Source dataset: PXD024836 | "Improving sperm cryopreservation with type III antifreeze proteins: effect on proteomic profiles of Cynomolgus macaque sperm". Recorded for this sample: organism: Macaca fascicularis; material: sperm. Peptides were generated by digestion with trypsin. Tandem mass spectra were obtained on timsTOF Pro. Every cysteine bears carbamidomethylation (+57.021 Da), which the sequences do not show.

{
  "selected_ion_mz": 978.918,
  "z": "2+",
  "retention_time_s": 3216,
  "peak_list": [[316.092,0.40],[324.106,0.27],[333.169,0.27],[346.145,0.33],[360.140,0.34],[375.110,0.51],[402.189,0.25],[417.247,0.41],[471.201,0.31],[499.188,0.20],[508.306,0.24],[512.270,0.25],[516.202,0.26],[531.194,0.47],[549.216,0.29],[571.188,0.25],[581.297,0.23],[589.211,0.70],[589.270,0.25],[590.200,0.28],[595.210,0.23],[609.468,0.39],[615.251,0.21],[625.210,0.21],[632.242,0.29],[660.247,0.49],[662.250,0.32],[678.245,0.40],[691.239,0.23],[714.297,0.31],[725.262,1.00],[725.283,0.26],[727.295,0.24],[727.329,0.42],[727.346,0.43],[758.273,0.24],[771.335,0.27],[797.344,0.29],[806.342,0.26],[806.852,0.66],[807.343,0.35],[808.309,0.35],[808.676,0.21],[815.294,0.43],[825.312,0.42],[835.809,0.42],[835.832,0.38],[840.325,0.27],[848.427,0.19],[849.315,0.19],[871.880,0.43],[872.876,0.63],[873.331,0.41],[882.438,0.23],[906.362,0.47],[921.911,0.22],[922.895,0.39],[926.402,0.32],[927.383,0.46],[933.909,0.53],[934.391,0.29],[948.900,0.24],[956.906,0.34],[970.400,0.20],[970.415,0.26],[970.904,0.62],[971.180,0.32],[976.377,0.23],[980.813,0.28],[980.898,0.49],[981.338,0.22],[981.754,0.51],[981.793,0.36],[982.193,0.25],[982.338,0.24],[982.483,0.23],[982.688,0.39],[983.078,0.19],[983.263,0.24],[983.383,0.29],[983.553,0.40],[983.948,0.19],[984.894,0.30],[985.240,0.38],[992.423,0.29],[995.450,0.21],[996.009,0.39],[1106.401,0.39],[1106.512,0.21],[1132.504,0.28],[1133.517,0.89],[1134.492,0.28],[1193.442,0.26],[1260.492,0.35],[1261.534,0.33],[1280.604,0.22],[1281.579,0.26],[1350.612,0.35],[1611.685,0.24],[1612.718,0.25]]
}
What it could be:
- DVMCTAFHDNEETFLK | 0.85
- something unlisted | 0.15
Formula: C84H125N21O29S2 | Calculated monoisotopic mass: 1955.8393 Da | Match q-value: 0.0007 | Measured neutral mass: 1955.821 Da | Order not fixed by the main ion series: D1-V2, C4-T5, D9-E12, T13-F14, L15-K16
Assignments: 508.31 [y_4], 995.45 [y_8], 1132.50 [y_9], 1350.61 [y_11], 1611.69 [y_13], 806.34 [y_13^2], 871.88 [y_14^2], 346.15 [b_3], 678.25 [b_6], 825.31 [b_7], 725.26 [b_12^2], 849.32 [b_14^2], 797.34 [y_13-H2O^2], 589.21 [b_5-H2O], 660.25 [b_6-H2O], 840.33 [b_14-H2O^2], 970.42 [precursor-NH3^2]